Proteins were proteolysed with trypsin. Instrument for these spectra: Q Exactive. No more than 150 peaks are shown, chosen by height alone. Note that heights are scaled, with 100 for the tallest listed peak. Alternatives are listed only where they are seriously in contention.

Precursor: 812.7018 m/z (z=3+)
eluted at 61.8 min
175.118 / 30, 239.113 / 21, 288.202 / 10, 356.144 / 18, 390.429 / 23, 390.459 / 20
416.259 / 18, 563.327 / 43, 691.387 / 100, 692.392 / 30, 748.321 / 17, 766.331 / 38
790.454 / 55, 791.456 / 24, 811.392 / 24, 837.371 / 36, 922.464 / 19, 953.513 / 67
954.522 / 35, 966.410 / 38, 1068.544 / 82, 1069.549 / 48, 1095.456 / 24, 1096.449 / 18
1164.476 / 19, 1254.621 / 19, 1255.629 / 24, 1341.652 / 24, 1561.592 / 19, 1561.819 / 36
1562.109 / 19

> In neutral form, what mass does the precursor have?
Mass (neutral) 2435.084 Da, computed as (m/z − 1.00728) × 3.

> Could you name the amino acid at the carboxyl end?
Arginine [R].

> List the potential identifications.
THPEETAAEESWDYVQFQLR, 99%

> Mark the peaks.
175.118 (y1) | 239.113 (b2) | 288.202 (y2) | 356.144 (internal PEE) | 416.259 (y3) | 563.327 (y4) | 691.387 (y5) | 692.392 (y5 isotope) | 748.321 (b7-H2O) | 766.331 (b7) | 790.454 (y6) | 791.456 (y6 isotope) | 837.371 (b8) | 953.513 (y7) | 954.522 (y7 isotope) | 966.410 (b9) | 1068.544 (y8) | 1069.549 (y8 isotope) | 1095.456 (b10) | 1164.476 (b11-H2O) | 1254.621 (y9) | 1255.629 (y9 isotope) | 1341.652 (y10)

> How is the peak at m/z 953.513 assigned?
That's y7 at m/z 953.513, in other words the last 7 residues (YVQFQLR), charge 1+.